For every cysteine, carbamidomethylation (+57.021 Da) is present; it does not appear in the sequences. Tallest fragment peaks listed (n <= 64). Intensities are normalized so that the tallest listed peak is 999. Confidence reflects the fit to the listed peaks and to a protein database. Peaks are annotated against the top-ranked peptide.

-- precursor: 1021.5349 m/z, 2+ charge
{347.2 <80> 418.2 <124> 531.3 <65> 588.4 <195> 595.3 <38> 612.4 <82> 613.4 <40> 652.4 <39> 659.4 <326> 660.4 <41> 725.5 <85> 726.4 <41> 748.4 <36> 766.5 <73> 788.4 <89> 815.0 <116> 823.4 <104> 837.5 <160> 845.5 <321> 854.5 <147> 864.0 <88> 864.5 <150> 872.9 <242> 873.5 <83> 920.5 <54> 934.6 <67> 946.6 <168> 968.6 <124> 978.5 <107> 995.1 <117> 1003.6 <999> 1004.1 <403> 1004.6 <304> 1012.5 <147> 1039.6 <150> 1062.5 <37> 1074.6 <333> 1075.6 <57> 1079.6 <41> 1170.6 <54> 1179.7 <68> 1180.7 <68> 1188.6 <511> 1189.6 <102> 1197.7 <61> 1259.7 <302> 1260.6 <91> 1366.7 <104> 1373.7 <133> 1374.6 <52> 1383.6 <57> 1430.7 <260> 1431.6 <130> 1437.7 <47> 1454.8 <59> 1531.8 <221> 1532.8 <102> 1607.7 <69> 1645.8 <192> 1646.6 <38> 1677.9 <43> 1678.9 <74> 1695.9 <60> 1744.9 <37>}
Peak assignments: y3 +TAR (347.2); y4 +A (418.2); y5 +L (531.3); y6 +G (588.4); y7 +A (659.4); y8 +E (788.4); y9 +G (845.5); y10 +T (946.6); y11 +G (1003.6); y12 +A (1074.6); y13 +N (1188.6); y14 +A (1259.7); y15 +N (1373.7); y16 +G (1430.7); y17 +T (1531.8); y18 +N (1645.8); y18(2+) (823.4); y19 +V (1744.9); y19(2+) (872.9); b6 (612.4); b9 +GNA (854.5); b10 +N (968.6); b11 +A (1039.6); b13 +GT (1197.7); b15 +GE (1383.6); b16 +A (1454.8); b19 +GLA (1695.9); y13-H2O (1170.6); y19-H2O(2+) (864.0); y20-H2O(2+) (920.5); b7-NH3 (652.4); b8-NH3 (766.5); b9-NH3 (837.5); b12-NH3 (1079.6); b13-H2O (1179.7); b15-NH3 (1366.7); b16-NH3 (1437.7); b19-H2O (1677.9); b19-NH3 (1678.9); precursor-H2O(2+) (1012.5); b6+i (613.4); y7+i (660.4); y12+i (1075.6); y13+i (1189.6); y14+i (1260.6); y15+i (1374.6); y16+i (1431.6); y17+i (1532.8); y18+i (1646.6)
Proposed sequence: ALIVNTGNANAGTGEAGLATAR (very strong)
Formula: C84H144N28O31
Explained intensity: 80%
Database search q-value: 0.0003
From protein: Arginine biosynthesis bifunctional protein ArgJ (argJ, A0A1E7YMA8)
Organism: Acidithiobacillus caldus
Precursor neutral mass: 2041.055 Da
Residues the ladder does not order: A1-I3, T20-R22

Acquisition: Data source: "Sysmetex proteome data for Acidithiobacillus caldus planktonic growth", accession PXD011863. Organism of origin: Acidithiobacillus caldus. Sample details: material: planktonic cells. The peptides result from digestion with trypsin. Spectrometer: LTQ Orbitrap Elite. Fragment tolerance: 0.5 m/z.